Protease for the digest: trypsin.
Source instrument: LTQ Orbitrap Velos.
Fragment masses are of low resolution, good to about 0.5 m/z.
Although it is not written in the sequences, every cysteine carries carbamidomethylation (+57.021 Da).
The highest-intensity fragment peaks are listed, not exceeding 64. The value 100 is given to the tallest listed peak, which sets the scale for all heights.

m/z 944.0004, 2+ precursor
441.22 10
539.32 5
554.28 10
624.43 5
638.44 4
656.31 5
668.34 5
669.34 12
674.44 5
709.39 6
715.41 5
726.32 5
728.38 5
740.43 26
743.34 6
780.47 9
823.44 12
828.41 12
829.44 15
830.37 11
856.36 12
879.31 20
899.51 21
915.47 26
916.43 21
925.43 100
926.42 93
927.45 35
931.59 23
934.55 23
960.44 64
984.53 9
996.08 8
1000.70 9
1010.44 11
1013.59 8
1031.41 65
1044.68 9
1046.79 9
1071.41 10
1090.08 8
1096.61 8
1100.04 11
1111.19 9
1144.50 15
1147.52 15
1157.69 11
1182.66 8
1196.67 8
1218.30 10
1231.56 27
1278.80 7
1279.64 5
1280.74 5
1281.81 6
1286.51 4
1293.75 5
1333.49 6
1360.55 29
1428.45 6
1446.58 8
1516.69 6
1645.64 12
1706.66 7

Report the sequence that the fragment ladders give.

The precursor has m/z 944.0004 and charge 2+, which gives a neutral mass of 1885.986 Da.

From a start of water plus a proton (19.018), the y ions read from the C-terminal end:
y ion 441.22: +422.20 = unidentified residues
y ion 554.28: +113.06 = L/I
y ion 669.34: +115.06 = D
y ion 740.43: +71.09 = A
y ion 960.44: +220.01 = tentatively G + Y, order unknown
y ion 1031.41: +70.97 = A
y ion 1144.50: +113.09 = L/I
y ion 1231.56: +87.06 = S
y ion 1360.55: +128.99 = E
y ion 1516.69: +156.14 = tentatively R, or G + V, order unknown
y ion 1645.64: +128.95 = E
Spacing between the final y ion and MH+: 241.35 = tentatively K/Q + L/I, order unknown

b fragments, read from the N-terminus, starting with one proton (1.007):
b ion 656.31: +655.30 = unidentified residues
b ion 743.34: +87.03 = S
b ion 856.36: +113.02 = L/I
b ion 984.53: +128.17 = tentatively K/Q, or A + G, order unknown
b ion 1147.52: +162.99 = Y
b ion 1333.49: +185.97 = tentatively W, or A + D, or E + G, or S + V, order unknown
b ion 1446.58: +113.09 = L/I
b ion 1706.66: +260.08 = tentatively E + M, or F + L/I, or L/I + M(+15.99), or P + Y, order unknown
End of the b ladder to MH+ - H2O: 162.32 = unidentified residues

Given the precursor mass, the b ion at 984.53 and the y ion at 960.44 break bonds that are 56.97 apart: G

From these steps alone: {241.35}E{156.14}ESLAGYADL{260.08}{162.32}. I and L are not distinguished.

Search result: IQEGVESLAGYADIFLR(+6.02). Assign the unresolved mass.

Gap 241.35 -> IQ (241.143)
Gap 156.14 -> GV (156.090)
Gap 260.08 -> FL (260.152)
Gap 162.32 -> R(+6.02) (162.121)
Whole peptide: calculated 1885.988 Da, measured 1885.986.

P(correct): 99%
Identified fragments:
1031.41 → y(9)
960.44 → y(8)
1360.55 → y(12)
1231.56 → y(11)
740.43 → y(6)
1144.50 → y(10)
1147.52 → b(11)
856.36 → b(8)
669.34 → y(5)
1645.64 → y(15)
828.41 → a(8)
823.44 → y(15)^2+
554.28 → y(4)
441.22 → y(3)
984.53 → b(10)
1446.58 → b(14)
1706.66 → b(16)
743.34 → b(7)
1516.69 → y(14)
1333.49 → b(13)
715.41 → a(7)
656.31 → b(6)
726.32 → b(7)-17